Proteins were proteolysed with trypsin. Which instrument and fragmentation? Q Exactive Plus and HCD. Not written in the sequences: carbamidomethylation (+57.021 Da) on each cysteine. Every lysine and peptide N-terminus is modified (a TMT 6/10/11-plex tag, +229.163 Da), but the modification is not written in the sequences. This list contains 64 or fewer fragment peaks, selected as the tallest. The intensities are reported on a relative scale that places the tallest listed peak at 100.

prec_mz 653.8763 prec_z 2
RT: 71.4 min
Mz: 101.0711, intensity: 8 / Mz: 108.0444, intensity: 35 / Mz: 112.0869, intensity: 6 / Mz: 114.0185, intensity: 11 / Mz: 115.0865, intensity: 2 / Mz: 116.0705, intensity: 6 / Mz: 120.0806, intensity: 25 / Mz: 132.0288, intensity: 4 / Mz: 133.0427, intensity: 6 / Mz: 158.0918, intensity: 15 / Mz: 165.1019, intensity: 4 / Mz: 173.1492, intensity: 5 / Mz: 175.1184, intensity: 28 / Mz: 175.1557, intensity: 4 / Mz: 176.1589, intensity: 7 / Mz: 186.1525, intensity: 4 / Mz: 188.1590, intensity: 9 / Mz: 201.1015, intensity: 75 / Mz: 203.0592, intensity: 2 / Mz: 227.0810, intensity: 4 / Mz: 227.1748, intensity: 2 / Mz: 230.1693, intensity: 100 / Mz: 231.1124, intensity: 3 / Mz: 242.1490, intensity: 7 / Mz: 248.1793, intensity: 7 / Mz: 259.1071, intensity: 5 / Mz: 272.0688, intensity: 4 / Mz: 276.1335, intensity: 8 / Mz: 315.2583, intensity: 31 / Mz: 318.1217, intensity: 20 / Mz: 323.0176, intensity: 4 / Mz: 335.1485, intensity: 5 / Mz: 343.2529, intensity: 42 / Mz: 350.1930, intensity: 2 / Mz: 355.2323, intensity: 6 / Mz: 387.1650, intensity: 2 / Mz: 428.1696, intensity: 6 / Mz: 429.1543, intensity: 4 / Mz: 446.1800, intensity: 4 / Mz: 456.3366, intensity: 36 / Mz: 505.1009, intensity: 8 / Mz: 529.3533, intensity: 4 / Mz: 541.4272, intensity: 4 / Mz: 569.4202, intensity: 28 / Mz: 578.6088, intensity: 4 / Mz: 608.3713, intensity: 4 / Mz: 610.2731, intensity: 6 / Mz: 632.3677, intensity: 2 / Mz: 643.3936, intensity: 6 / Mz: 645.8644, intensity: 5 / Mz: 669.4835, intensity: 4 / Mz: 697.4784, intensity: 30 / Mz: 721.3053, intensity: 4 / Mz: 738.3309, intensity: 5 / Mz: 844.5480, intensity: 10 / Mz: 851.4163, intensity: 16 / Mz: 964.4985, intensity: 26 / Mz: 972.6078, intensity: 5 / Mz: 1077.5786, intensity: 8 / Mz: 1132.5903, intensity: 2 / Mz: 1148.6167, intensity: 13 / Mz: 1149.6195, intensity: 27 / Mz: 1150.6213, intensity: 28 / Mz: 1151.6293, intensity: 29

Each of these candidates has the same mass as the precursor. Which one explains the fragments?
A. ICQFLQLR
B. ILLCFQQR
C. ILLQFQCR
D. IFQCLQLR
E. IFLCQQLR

C fits best. The b and y ions that match come to 4 for A, 7 for B, 12 for C, 4 for D and 3 for E.

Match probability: 0.99
Labelled peaks: 101.0711 [immonium Q], 112.0869 [immonium R-NH3], 120.0806 [immonium F], 133.0427 [immonium C(cam)], 158.0918 [y1-NH3+], 175.1184 [y1+], 227.1748 [LL internal], 230.1693 [whole tag], 242.1490 [LQ internal], 276.1335 [QF internal], 315.2583 [a1+], 318.1217 [y2-NH3+], 335.1485 [y2+], 343.2529 [b1+], 355.2323 [LLQ internal], 446.1800 [y3-NH3+], 456.3366 [b2+], 541.4272 [a3+], 569.4202 [b3+], 610.2731 [y4+], 669.4835 [a4+], 697.4784 [b4+], 721.3053 [y5-NH3+], 738.3309 [y5+], 844.5480 [b5+], 851.4163 [y6+], 964.4985 [y7+], 972.6078 [b6+]